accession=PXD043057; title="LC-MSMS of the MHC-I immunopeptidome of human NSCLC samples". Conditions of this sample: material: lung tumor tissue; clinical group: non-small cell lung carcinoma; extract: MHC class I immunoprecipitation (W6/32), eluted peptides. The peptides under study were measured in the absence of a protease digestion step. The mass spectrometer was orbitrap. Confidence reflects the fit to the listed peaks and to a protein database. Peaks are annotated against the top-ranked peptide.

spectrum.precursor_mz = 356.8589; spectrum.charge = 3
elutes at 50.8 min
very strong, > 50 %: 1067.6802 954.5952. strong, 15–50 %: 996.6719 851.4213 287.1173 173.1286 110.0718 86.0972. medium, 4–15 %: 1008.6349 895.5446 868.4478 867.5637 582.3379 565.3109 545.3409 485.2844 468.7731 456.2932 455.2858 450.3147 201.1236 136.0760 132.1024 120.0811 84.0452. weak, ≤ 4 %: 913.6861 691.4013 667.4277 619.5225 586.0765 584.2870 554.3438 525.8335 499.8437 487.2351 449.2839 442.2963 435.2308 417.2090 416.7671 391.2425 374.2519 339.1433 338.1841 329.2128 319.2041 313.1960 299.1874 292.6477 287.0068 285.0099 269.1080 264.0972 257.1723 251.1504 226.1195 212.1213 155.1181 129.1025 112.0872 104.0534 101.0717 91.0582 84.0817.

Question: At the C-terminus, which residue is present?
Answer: M, methionine.

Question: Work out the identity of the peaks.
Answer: 173.1286: a2; 86.0972: imm L/I; 110.0718: imm H; 287.1173: y2; 851.4213: y7-NH3; 868.4478: y7; 582.3379: b5; 565.3109: b5-NH3; 485.2844: b4; 201.1236: b2; 84.0452: imm Q-NH3; 584.2870: y5; 338.1841: internal-SLH; 487.2351: y4; 554.3438: a5; 112.0872: imm R-NH3; 104.0534: imm M; 292.6477: y5^2; 269.1080: y2-H2O; 101.0717: imm Q

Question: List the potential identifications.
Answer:
1) SIRQPSLHM: very high, 99%

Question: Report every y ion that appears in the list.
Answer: y2, y4, y5 and y7.

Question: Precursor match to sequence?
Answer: The calculated m/z comes out at 356.8588, for an error of +0.3 ppm.

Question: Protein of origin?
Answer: Metastasis-associated protein MTA2 (MTA2, O94776), residues 212 to 220.